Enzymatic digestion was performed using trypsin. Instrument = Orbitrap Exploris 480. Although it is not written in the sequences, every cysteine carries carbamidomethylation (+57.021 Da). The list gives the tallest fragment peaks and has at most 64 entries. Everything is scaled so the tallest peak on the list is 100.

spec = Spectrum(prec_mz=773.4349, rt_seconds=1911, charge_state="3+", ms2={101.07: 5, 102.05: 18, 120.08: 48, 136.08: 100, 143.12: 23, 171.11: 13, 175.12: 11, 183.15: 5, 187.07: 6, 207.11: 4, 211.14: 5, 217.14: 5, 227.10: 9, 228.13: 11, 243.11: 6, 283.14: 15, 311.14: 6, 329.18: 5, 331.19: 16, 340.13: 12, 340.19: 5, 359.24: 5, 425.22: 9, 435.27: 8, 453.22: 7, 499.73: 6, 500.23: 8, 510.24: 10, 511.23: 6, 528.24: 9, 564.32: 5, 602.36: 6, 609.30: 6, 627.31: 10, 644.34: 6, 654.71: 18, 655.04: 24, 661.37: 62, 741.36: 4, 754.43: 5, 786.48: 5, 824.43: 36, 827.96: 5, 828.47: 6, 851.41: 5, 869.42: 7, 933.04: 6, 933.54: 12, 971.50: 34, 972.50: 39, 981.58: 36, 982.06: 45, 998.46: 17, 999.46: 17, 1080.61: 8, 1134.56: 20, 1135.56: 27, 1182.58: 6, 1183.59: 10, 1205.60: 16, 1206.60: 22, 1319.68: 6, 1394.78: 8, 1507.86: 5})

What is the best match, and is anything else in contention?
AVGEPPLFLGASVFFAIKDAIR
Est. probability: 99%

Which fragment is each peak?
y1 (175.12); y3 (359.24); y5 (602.36); y7 (786.48); y8 (933.54); y9 (1080.61); y13 (1394.78); y14 (1507.86); y14++ (754.43); y15++ (827.96); y17++ (933.04); y18++ (981.58); b2 (171.11); b3 (228.13); a2 (143.12); int LGAS (329.18); imm E (102.05); imm F (120.08)
Apparently also in the isolation window: EPMIGVNQELAYFYPELFR, charge 3, m/z 772.72; its peaks: b2 (227.10); y3 (435.27); y5 (661.37); b7 (741.36); y6 (824.43); b8 (869.42); y7 (971.50); b9 (998.46); y8 (1134.56); b11 (1182.58); y9 (1205.60)